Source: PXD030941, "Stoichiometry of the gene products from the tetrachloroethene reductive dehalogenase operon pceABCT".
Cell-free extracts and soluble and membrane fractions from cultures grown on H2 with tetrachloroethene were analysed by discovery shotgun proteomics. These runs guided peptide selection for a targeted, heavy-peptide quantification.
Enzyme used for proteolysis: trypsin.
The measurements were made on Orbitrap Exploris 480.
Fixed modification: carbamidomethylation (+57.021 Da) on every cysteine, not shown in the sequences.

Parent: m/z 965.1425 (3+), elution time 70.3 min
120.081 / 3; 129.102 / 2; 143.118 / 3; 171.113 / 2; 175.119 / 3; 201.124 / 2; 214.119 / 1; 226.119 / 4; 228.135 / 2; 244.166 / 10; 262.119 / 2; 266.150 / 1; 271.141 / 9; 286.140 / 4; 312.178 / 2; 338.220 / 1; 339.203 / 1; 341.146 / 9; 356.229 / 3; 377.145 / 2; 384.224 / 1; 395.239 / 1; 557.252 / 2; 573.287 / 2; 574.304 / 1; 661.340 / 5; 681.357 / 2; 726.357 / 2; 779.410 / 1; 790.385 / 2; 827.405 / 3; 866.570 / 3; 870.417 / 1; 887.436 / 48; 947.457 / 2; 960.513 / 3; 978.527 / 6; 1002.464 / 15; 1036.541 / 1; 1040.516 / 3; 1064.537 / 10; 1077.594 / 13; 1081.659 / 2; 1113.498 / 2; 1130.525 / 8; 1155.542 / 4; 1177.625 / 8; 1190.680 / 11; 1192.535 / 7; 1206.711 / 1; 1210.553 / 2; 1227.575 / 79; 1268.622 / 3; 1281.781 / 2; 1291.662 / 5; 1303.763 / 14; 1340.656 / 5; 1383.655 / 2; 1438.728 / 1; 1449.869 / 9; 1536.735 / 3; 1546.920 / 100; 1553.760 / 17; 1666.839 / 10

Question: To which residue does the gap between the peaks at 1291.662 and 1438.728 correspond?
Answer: Gap: 147.066 | Match: phenylalanine (F) | Residue mass: 147.068

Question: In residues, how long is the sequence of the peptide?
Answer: 25 residues in total.

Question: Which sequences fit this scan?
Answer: GLDIDNVTHVINFDIPQDPESYVHR (0.99)

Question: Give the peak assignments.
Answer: 175.119 (y1), 312.178 (y2), 574.304 (y4), 661.340 (y5), 790.385 (y6), 887.436 (y7), 1002.464 (y8), 1130.525 (y9), 1227.575 (y10), 1340.656 (y11), 171.113 (b2), 286.140 (b3), 1064.537 (b10), 1177.625 (b11), 1291.662 (b12), 1438.728 (b13), 1553.760 (b14), 1666.839 (b15), 870.417 (y7-NH3), 1113.498 (y9-NH3), 557.252 (y9-NH3^2), 1210.553 (y10-NH3), 947.457 (b9-H2O), 1536.735 (b14-NH3), 143.118 (a2), 1036.541 (a10), 201.124 (internal VT), 214.119 (internal NV), 226.119 (internal PQ), 228.135 (internal IN), 262.119 (internal NF), 339.203 (internal IPQ), 341.146 (internal PQD), 377.145 (internal NFD), 120.081 (Imm-F)

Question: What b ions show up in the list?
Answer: b2, b3, b10, b11, b12, b13, b14 and b15.

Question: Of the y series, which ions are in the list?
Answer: y1, y2, y4, y5, y6, y7, y8, y9, y10 and y11.

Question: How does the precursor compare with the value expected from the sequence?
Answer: Calc. m/z 965.1420, error +0.5 ppm.

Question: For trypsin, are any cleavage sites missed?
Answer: No site was missed.